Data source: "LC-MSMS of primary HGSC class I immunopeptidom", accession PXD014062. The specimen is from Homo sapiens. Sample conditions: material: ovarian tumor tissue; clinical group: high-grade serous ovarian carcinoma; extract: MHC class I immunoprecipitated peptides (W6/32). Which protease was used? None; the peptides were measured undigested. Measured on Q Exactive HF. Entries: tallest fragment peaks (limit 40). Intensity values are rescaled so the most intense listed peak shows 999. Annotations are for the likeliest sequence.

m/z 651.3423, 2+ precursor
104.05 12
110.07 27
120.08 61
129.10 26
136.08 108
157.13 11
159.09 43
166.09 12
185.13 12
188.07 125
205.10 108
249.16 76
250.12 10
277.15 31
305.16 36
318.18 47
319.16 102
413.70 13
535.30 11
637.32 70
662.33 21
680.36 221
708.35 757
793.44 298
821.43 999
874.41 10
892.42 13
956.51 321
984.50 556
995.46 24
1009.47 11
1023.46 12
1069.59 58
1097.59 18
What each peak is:
* 205.10 = y1 +W
* 318.18 = y2 +I
* 637.32 = b6
* 319.16 = b6 2+
* 708.35 = b7 +A
* 821.43 = b8 +L
* 984.50 = b9 +Y
* 1097.59 = b10 +I
* 680.36 = a7
* 793.44 = a8
* 956.51 = a9
* 1069.59 = a10
* 157.13 = int AL-CO
* 185.13 = int AL
* 249.16 = int LY-CO
* 277.15 = int LY
* 110.07 = imm. H
* 136.08 = imm. Y
* 159.09 = imm. W
Likeliest peptide: GSARQHALYIW
Reliability: confident
Modified residues: none
Elemental formula: C60H88N18O15
Precursor mass error: +1.8 ppm
Share of listed intensity explained: 91%
Bonds covered: 5 of 10
Protein: Retinoblastoma-binding protein 5 (RBBP5, Q15291)
Protein's organism: Homo sapiens
Neutral mass: 1300.670 Da
Order not fixed by the main ion series: G1-H6